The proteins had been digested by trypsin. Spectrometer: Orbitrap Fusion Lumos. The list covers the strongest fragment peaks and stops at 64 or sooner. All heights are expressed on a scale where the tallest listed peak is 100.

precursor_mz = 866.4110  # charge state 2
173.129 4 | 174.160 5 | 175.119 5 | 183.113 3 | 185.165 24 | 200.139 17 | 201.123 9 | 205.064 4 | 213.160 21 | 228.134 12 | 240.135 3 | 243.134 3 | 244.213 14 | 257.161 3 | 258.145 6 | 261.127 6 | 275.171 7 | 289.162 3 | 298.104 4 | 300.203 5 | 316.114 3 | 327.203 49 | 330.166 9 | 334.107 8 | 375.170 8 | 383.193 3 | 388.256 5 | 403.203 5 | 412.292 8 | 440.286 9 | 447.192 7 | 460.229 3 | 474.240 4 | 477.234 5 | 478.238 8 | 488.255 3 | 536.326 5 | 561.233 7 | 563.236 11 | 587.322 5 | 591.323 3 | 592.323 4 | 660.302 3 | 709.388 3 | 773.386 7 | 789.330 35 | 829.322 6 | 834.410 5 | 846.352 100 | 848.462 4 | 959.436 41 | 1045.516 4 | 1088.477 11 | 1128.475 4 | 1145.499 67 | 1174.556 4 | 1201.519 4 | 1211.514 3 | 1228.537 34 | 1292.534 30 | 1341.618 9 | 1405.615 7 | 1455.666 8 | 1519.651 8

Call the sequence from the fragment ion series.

The precursor's neutral mass is 1730.807 Da, given m/z 866.4110 and charge 2+.

y series, reading in from the C-terminus, initial value water plus a proton (19.018):
y1 175.119: +156.101 = R
y2 289.162: +114.043 = N
y3 403.203: +114.041 = N
y4 563.236: +160.033 = C(+57.02)
y6 789.330: +226.094 = a gap that may be E + P (this step gives no order)
y7 846.352: +57.022 = G
y8 959.436: +113.084 = L/I
y9 1088.477: +129.041 = E
y10 1145.499: +57.022 = G
y11 1292.534: +147.035 = M(+15.99)
y12 1405.615: +113.081 = L/I
y13 1519.651: +114.036 = N
How far from the last y ion to MH+? 212.16 = a gap that may be L/I + V (this step gives no order)

Take a proton (1.007) as the start and read the b series from the N-terminus:
b2 213.160: +212.153 = a gap that may be L/I + V (this step gives no order)
b3 327.203: +114.043 = N
b4 440.286: +113.083 = L/I
b5 587.322: +147.036 = M(+15.99)
b? 773.386: +186.064 = a gap that may be W, or A + D, or E + G (this step gives no order)

Result: <212.153>NLM[Oxidation]GELG<226.094>C[Carbamidomethyl]NNR, incomplete where a mass is shown. Each L may be isoleucine.

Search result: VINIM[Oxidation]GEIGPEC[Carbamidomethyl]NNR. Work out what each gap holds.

Gap 212.153 -> VI (212.152)
Gap 226.094 -> PE (226.095)
Its calculated mass is 1730.808 Da, and the precursor gives 1730.807.

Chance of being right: 0.99
Peak labels: y7 = 846.35; y10 = 1145.50; b3 = 327.20; y8 = 959.44; y6 = 789.33; y11-CH4SO = 1228.54; y11 = 1292.53; a2 = 185.17; b2 = 213.16; int IN-CO = 200.14; int IN = 228.13; y9 = 1088.48; y4 = 563.24; b4 = 440.29; y12-CH4SO = 1341.62; int NIM[Oxidation] = 375.17; int M[Oxidation]GE = 334.11; a4 = 412.29; y13-CH4SO = 1455.67; y13 = 1519.65; y12 = 1405.62; int IM[Oxidation]GE = 447.19; b7 = 773.39; int IM[Oxidation] = 261.13; y7-NH3 = 829.32; y1 = 175.12; y3 = 403.20; b5 = 587.32; prec-CH4SO^2 = 834.41; y10-NH3 = 1128.48; int M[Oxidation]G = 205.06; b7-CH4SO = 709.39; int INIM[Oxidation] = 488.26; int EI = 243.13; y2 = 289.16